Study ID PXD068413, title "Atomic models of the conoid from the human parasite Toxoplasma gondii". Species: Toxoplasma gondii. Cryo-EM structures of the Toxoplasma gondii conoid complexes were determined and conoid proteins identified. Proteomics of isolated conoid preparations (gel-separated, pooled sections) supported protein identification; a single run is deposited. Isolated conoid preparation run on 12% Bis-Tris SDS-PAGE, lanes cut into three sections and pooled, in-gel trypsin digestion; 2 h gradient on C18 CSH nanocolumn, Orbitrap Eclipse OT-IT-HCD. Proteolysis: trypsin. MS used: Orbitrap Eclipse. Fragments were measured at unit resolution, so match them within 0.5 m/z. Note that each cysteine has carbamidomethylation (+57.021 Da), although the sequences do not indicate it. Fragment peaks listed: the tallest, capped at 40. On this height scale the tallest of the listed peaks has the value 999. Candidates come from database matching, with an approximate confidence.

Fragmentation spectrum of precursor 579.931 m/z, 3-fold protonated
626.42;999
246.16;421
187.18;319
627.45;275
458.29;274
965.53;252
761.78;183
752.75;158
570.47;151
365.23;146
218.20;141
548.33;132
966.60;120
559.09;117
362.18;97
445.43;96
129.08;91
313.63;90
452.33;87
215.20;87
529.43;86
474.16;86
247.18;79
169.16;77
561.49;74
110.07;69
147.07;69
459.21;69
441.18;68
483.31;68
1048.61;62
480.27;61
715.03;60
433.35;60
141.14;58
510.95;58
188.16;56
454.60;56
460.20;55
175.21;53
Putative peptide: GPMGHVGGGTGGM(ox)PAPDAR - very likely
Modified residues: oxidation on M13 | Molecular formula: C70H112N24O24S2 | Matched intensity: 51% | Backbone bonds with an ion: 7 of 18 | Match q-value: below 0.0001 | Protein match: Uncharacterized protein (TGME49_232130, A0A125YLA3) | Position in protein: 148-166 | Protein's organism: Toxoplasma gondii | Observed mass: 1736.771 Da | Residues whose order the peaks leave open: G1-H5, V6-G12, P16-D17
Marked peaks: 110.07 is imm H, 175.21 is y1, 246.16 is y2, 452.33 is a5, 458.29 is y4, 459.21 is y4 M+1, 480.27 is b5, 483.31 is b12++, 529.43 is y5, 626.42 is y6, 627.45 is y6 M+1, 965.53 is b12, 966.60 is b12 M+1